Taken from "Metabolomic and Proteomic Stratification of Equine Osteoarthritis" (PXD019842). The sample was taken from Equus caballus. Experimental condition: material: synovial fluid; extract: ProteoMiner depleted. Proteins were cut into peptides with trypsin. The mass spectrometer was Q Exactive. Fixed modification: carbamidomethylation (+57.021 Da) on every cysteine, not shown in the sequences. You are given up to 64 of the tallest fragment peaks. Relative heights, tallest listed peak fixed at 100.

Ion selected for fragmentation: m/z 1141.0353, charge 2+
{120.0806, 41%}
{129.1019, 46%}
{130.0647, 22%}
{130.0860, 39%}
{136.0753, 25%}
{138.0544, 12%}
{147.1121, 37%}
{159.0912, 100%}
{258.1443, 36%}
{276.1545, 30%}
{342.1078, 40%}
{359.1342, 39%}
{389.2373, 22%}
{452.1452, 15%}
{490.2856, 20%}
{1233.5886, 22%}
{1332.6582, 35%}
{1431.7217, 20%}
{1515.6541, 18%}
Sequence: WGDAGAEYVVESTGVFTTLEK with a sodium ion in place of a proton (+21.982 Da); the site is not settled
Estimated confidence: 0.40
Not ruled out: none close
Observed mass: 2280.056 Da
What each peak is: 120.0806 is imm(F); 129.1019 is y1-H2O; 130.0860 is y1-NH3; 136.0753 is imm(Y); 147.1121 is y1; 159.0912 is imm(W); 258.1443 is y2-H2O; 276.1545 is y2; 359.1342 is b3; 389.2373 is y3; 490.2856 is y4; 1233.5886 is y11; 1332.6582 is y12; 1431.7217 is y13